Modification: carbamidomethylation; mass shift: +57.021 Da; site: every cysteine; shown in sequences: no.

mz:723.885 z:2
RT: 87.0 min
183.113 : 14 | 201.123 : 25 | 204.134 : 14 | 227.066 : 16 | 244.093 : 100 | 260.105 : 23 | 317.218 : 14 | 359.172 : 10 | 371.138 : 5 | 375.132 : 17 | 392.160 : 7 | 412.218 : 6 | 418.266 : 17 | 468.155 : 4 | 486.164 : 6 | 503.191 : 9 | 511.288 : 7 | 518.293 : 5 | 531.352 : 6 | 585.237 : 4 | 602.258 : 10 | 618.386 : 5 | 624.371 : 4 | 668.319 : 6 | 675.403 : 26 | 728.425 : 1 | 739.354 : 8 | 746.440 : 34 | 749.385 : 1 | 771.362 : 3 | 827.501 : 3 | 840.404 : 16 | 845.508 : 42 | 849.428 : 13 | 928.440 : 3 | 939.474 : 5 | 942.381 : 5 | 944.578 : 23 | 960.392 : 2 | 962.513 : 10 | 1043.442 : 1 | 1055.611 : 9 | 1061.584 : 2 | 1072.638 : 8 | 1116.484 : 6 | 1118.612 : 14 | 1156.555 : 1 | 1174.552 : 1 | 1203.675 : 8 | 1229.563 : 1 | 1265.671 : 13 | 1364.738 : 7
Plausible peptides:
1) DQMQVVAGSLTLGK - 99%
Mods: none | Formula: C61H107N17O21S | Monoisotopic mass: 1445.7548 Da | Intensity explained: 74% | Backbone bonds with an ion: 11 of 13 | From protein: trypsin (habp2, A0A1S3N3C0) | Order taken from the database: D1-Q2, G13-K14
Matched peaks:
183.113 : 14 = internal SL-H2O | 201.123 : 25 = internal SL | 204.134 : 14 = y2 | 227.066 : 16 = b2-NH3 | 244.093 : 100 = b2 | 260.105 : 23 = internal QM | 317.218 : 14 = y3 | 359.172 : 10 = internal MQV | 371.138 : 5 = none | 375.132 : 17 = b3 | 392.160 : 7 = none | 412.218 : 6 = none | 418.266 : 17 = y4 | 468.155 : 4 = none | 486.164 : 6 = b4-NH3 | 503.191 : 9 = b4 | 511.288 : 7 = none | 518.293 : 5 = none | 531.352 : 6 = y5 | 585.237 : 4 = b5-NH3 | 602.258 : 10 = b5 | 618.386 : 5 = y6 | 624.371 : 4 = none | 668.319 : 6 = none | 675.403 : 26 = y7 | 728.425 : 1 = y8-H2O | 739.354 : 8 = none | 746.440 : 34 = y8 | 749.385 : 1 = none | 771.362 : 3 = none | 827.501 : 3 = y9-H2O | 840.404 : 16 = none | 845.508 : 42 = y9 | 849.428 : 13 = none | 928.440 : 3 = none | 939.474 : 5 = none | 942.381 : 5 = none | 944.578 : 23 = y10 | 960.392 : 2 = none | 962.513 : 10 = none | 1043.442 : 1 = none | 1055.611 : 9 = y11-NH3 | 1061.584 : 2 = none | 1072.638 : 8 = y11 | 1116.484 : 6 = none | 1118.612 : 14 = none | 1156.555 : 1 = none | 1174.552 : 1 = none | 1203.675 : 8 = y12 | 1229.563 : 1 = none | 1265.671 : 13 = none | 1364.738 : 7 = none
Another precursor seems to contribute: EVTGTGYVVFGVITTENEKK/3 at m/z 724.38, with y4 518.293, y7 849.428, y8 962.513, y9 1061.584, y10 1118.612, y11 1265.671, y12 1364.738

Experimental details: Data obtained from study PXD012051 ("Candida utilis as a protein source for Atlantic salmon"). The biological source of the sample is Salmo salar. Cleavage enzyme: trypsin. Instrument: Q Exactive.